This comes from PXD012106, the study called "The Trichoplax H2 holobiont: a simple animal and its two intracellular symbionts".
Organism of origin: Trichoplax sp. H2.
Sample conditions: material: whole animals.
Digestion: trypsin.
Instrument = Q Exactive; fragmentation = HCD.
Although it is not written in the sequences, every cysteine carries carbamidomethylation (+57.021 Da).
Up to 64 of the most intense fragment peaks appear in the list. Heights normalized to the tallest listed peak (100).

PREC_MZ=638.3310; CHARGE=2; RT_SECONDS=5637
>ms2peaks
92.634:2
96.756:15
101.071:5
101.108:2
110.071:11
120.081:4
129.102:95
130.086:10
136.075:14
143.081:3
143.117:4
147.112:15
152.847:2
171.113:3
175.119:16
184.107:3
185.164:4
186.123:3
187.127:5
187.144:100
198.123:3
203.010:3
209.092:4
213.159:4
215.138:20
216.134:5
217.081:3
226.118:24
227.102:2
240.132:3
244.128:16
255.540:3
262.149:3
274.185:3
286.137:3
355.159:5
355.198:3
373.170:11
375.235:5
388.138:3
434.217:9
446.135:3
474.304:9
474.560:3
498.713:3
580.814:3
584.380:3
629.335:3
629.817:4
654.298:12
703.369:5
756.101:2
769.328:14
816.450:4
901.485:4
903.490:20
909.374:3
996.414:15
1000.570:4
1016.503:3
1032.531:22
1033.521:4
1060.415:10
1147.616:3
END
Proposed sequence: DKESINDVISR (99%)
Elemental formula: C52H90N16O21 | Calculated mass: 1274.6466 Da | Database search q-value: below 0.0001 | From protein: leucine--tRNA ligase (TRIADDRAFT_61696, B3SBQ2) | Residues whose order the peaks leave open: N6-D7
Fragment ions: 226.118 b2-18, 1032.531 y9, 903.490 y8, 175.119 y1, 244.128 b2, 373.170 b3, 474.304 y4, 355.159 b3-18, 216.134 a2, 375.235 y3, 703.369 y6, 629.817 precursor-17^2, 816.450 y7, 262.149 y2, 580.814 y10^2, 227.102 b2-17, 101.108 Imm-K
Looks chimeric with: TLSGM(ox)DGYCVR/2 at m/z 637.78, with 215.138 b2, 274.185 y2, 434.217 y3, 654.298 y5, 769.328 y6, 1060.415 y9